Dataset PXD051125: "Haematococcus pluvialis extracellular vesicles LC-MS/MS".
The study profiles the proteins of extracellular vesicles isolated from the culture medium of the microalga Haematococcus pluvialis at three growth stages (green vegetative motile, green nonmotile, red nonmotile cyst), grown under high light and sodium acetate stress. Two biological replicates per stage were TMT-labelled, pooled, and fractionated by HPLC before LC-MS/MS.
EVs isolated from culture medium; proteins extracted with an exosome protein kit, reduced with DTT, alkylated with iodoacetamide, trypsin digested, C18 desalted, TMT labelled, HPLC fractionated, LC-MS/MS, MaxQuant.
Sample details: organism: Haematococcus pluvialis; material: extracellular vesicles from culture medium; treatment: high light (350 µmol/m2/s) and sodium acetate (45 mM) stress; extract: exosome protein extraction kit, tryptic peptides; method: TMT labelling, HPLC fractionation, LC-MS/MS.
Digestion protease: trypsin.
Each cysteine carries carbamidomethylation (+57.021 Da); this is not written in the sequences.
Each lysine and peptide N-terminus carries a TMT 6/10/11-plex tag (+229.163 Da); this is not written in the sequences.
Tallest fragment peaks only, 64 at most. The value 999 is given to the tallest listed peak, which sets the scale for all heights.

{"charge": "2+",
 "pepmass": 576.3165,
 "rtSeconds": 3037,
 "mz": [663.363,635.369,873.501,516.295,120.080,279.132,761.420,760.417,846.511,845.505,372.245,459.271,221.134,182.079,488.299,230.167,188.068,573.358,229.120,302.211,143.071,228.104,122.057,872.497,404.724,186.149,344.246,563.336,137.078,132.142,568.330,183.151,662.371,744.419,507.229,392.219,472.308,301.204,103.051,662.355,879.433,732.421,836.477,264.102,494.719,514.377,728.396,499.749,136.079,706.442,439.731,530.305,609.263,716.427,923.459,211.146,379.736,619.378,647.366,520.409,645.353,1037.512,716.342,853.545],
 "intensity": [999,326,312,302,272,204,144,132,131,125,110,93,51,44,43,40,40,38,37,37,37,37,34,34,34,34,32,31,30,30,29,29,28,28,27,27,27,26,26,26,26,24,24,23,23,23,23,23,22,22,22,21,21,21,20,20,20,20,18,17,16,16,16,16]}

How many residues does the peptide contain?
It contains 9 residues.

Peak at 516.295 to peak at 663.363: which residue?
The match is phenylalanine (F): gap 147.068, residue mass 147.068.

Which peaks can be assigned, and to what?
b_5 663.363
a_5 635.369
b_7 873.501
b_4 516.295
F immonium 120.080
y_2 279.132
b_6 760.417
a_7 isotope 846.511
a_7 845.505
b_2 372.245
b_3 459.271
y_1 182.079
a_4 488.299
whole tag 230.167
a_2 344.246
y_3 392.219
b_1 301.204
a_6 732.421
b_5-H2O 645.353

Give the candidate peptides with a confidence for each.
AASGFPLPY (0.99)

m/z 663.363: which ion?
The identity of the m/z 663.363 peak is b_5: the first 5 residues (AASGF), charge 1+.

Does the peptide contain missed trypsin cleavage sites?
Missed sites: 0.

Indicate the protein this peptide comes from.
Mitochondrial half-size ABC transporter, membrane protein (HaLaN_11827, A0A699Z8Y4, Haematococcus lacustris), residues 160 to 168.

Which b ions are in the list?
b1, b2, b3, b4, b5, b6 and b7.